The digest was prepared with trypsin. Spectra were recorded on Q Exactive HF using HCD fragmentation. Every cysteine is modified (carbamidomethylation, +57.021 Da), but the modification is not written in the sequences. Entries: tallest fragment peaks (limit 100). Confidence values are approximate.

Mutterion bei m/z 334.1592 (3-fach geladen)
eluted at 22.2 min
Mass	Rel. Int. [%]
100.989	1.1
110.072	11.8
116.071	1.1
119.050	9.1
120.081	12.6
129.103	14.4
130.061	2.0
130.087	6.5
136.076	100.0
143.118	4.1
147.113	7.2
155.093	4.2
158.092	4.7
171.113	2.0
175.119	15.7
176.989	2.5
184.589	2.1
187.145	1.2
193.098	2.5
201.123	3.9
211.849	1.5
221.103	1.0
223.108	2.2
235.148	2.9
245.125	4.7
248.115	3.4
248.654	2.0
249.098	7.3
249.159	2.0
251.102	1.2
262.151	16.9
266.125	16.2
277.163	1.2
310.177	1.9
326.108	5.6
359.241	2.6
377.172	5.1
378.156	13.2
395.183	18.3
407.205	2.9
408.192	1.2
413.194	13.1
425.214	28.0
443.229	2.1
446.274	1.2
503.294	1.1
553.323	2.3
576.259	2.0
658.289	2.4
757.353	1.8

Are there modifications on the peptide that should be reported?
Negative.

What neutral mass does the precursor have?
The calculation (m/z − 1.00728) × 3 returns 999.456 Da.

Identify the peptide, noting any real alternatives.
HQFYYSR - near certain

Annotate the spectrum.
[(110.072, "immonium H"), (120.081, "immonium F"), (136.076, "immonium Y"), (158.092, "y1-NH3"), (175.119, "y1"), (223.108, "internal YS-CO"), (245.125, "y2-NH3"), (248.115, "b2-H2O"), (249.098, "b2-NH3"), (251.102, "internal YS"), (262.151, "y2"), (266.125, "b2"), (395.183, "b3-H2O"), (407.205, "y3-H2O"), (408.192, "y3-NH3"), (413.194, "b3"), (425.214, "y3"), (576.259, "b4")]

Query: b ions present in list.
b2, b3 and b4.

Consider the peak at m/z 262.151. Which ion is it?
At m/z 262.151: y2, corresponding to the last 2 residues (SR), charge 1+.